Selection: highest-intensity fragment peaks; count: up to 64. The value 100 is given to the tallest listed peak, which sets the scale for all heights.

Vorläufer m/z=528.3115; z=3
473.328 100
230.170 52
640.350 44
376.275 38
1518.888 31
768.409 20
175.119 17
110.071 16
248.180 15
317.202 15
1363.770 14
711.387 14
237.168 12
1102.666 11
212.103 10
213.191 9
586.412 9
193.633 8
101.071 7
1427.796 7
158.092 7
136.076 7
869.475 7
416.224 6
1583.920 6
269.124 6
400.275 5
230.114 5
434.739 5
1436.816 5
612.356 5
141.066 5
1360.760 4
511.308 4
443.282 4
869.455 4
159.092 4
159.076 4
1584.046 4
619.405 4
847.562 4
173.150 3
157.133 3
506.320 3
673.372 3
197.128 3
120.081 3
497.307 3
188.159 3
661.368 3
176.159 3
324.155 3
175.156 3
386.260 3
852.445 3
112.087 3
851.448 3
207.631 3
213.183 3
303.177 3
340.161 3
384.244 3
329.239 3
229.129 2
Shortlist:
* (tmt)-SPPEAGTQLPK(tmt) 0.99
Elemental formula: C65[13C]8H121N15[15N]2O21; Calculated mass: 1581.9132 Da; Precursor error: -0.3 ppm; Share of listed intensity explained: 58%; Precursor neutral mass: 1581.913 Da; Residues whose order the peaks leave open: none
Ion assignments: 101.07 -> imm. Q | 141.07 -> internal-GT-H2O | 159.08 -> internal-GT | 212.10 -> internal-TQ-H2O | 230.11 -> internal-TQ | 230.17 -> whole tag | 237.17 -> y2++ | 317.20 -> b1 | 324.16 -> internal-PPE | 376.28 -> y1 | 386.26 -> a2 | 473.33 -> y2 | 511.31 -> b3 | 586.41 -> y3 | 612.36 -> a4 | 640.35 -> b4 | 711.39 -> b5 | 768.41 -> b6 | 851.45 -> b7-H2O | 852.45 -> b7-H2O isotope | 869.46 -> b7

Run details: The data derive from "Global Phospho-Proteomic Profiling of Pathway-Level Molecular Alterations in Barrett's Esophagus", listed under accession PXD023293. The sample comes from Homo sapiens. Experimental condition: material: esophageal biopsy; multiplexed: Barrett's esophagus, paired adjacent normal and non-Barrett's control biopsies. The protease here was trypsin. MS instrument: Q Exactive HF-X. Charge deconvolution was applied to those fragments whose charge was readable.